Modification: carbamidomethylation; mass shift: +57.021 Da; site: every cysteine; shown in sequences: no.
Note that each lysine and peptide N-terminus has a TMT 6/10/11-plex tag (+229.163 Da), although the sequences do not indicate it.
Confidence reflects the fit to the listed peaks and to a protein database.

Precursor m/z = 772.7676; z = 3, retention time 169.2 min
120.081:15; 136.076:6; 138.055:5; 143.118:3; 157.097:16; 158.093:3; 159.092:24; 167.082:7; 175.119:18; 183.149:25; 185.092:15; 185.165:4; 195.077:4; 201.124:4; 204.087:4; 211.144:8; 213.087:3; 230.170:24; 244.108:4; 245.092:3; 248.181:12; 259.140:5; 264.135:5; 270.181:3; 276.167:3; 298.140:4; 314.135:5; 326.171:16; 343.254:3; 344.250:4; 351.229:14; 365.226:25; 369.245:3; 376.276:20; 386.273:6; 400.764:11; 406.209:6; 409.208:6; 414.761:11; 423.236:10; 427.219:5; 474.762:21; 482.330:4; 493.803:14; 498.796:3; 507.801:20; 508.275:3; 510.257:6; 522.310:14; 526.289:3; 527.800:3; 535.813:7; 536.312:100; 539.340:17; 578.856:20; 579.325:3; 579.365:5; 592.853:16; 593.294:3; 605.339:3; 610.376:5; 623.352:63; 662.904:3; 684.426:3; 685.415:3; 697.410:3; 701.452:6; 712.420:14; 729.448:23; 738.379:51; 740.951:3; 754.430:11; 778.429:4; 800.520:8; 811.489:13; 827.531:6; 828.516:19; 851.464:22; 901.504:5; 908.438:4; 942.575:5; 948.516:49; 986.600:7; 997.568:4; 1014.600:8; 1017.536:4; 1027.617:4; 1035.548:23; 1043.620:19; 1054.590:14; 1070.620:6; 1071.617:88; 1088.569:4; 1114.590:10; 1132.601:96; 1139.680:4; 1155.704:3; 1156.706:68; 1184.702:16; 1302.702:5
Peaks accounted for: [(175.119, "y1"), (276.167, "y2"), (423.236, "y3"), (623.352, "y5"), (738.379, "y6"), (851.464, "y7"), (948.516, "y8"), (474.762, "y8(2+)"), (1035.548, "y9"), (1132.601, "y10"), (1302.702, "y12"), (386.273, "b1"), (729.448, "b4"), (365.226, "b4(2+)"), (828.516, "b5"), (414.761, "b5(2+)"), (1014.600, "b6"), (507.801, "b6(2+)"), (1071.617, "b7"), (536.312, "b7(2+)"), (1184.702, "b8"), (592.853, "b8(2+)"), (158.093, "y1-NH3"), (259.140, "y2-NH3"), (406.209, "y3-NH3"), (605.339, "y5-H2O"), (1017.536, "y9-H2O"), (1114.590, "y10-H2O"), (482.330, "b2-NH3"), (712.420, "b4-NH3"), (811.489, "b5-NH3"), (997.568, "b6-NH3"), (498.796, "b6-H2O(2+)"), (1054.590, "b7-NH3"), (527.800, "b7-NH3(2+)"), (701.452, "a4"), (800.520, "a5"), (986.600, "a6"), (1043.620, "a7"), (1156.706, "a8"), (157.097, "int PS-CO"), (167.082, "int PS-H2O"), (183.149, "int IP-CO"), (185.092, "int PS"), (201.124, "int TV"), (211.144, "int IP"), (244.108, "int WG"), (326.171, "int PID"), (427.219, "int PIDT"), (510.257, "int PSPID"), (526.289, "int PIDTV"), (120.081, "imm F"), (159.092, "imm W"), (230.170, "cleaved tag")]
Proposed sequence: RITEVWGIPSPIDTVFTR
How sure: 0.99
Other contenders: none
Intensity explained: 79% | Cleavages seen: 14 of 17 | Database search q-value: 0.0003 | From protein: Proteoglycan 4 (PRG4, Q92954) | Position in protein: 1184-1201 | Species: Homo sapiens | Precursor neutral mass: 2315.281 Da | Order not fixed by the main ion series: I2-E4, T14-V15

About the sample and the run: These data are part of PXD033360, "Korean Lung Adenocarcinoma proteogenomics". Species of origin: Homo sapiens. Sample conditions: material: lung tissue; clinical group: never-smoker lung adenocarcinoma without EGFR or ALK alteration; extract: tryptic peptides, high-pH reversed-phase fraction, global proteome; fraction: 23. The digest was prepared with trypsin. MS/MS on Q Exactive, fragmentation by HCD.